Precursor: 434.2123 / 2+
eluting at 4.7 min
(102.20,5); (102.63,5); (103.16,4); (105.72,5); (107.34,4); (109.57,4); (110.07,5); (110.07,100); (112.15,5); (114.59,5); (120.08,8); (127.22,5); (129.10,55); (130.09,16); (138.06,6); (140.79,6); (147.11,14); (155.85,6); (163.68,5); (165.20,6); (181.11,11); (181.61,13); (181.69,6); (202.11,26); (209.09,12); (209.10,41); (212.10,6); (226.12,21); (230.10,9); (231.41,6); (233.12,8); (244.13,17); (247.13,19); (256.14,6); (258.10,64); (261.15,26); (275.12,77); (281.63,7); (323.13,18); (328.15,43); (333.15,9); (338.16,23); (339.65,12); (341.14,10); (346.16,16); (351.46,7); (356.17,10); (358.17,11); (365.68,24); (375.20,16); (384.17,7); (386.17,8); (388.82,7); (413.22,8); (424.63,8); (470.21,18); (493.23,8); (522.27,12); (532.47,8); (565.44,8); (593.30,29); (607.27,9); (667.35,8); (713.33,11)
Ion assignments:
m/z 147.11: y1 +K
m/z 261.15: y2 +N
m/z 375.20: y3 +N
m/z 522.27: y4 +F
m/z 593.30: y5 +A
m/z 365.68: y6++ +H
m/z 275.12: b2 +HH
m/z 346.16: b3 +A
m/z 493.23: b4 +F
m/z 607.27: b5 +N
m/z 129.10: y1-H2O
m/z 130.09: y1-NH3
m/z 244.13: y2-NH3
m/z 358.17: y3-NH3
m/z 713.33: y6-NH3
m/z 328.15: b3-H2O
m/z 247.13: a2
m/z 181.11: internal-HA-CO
m/z 209.10: internal-HA
m/z 333.15: internal-AFN
m/z 356.17: internal-HAF
m/z 470.21: internal-HAFN
m/z 110.07: immonium H
m/z 120.08: immonium F
Candidate: HHAFNNK, near certain, 99%
Modified residues: none; Elemental formula: C38H54N14O10; Monoisotopic mass: 866.4147 Da; Precursor error: -5.4 ppm; Intensity explained: 60%; Bonds covered: 6 of 6; Precursor neutral mass: 866.410 Da; Stretches of unproven order: none

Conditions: The proteins were cleaved with trypsin. Fragment spectra were generated by HCD and measured on Orbitrap Fusion Lumos.